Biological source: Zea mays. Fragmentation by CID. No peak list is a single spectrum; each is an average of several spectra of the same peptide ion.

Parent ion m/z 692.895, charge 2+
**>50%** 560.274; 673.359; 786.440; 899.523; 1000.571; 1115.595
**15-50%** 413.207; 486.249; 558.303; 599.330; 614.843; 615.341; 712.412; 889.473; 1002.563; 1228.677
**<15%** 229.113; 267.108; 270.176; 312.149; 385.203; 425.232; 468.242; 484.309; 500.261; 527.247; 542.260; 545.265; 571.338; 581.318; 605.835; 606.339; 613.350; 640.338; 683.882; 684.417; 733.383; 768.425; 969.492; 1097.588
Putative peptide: GVLDTLLIFHEK
Certainty: 99%
Monoisotopic mass: 1383.7762 Da; Share of listed intensity explained: 87%; Backbone bonds with an ion: 8 of 11; Residues the ladder does not order: G1-V2, H10-K12
Annotated peaks: 229.113 [int. LD], 267.108 [int. HE], 270.176 [b3+], 385.203 [b4+], 413.207 [y3+], 468.242 [b5-H2O+], 486.249 [b5+], 527.247 [int. IFHE], 542.260 [y4-H2O+], 558.303 [y9++], 560.274 [y4+], 571.338 [a6+], 581.318 [b6-H2O+], 599.330 [b6+], 605.835 [y10-H2O++], 606.339 [y10-H2O++ M+1], 614.843 [y10++], 615.341 [y10++ M+1], 673.359 [y5+], 683.882 [prec-H2O++], 684.417 [a7+], 712.412 [b7+], 768.425 [y6-H2O+], 786.440 [y6+], 899.523 [y7+], 1000.571 [y8+], 1097.588 [y9-H2O+], 1115.595 [y9+], 1228.677 [y10+]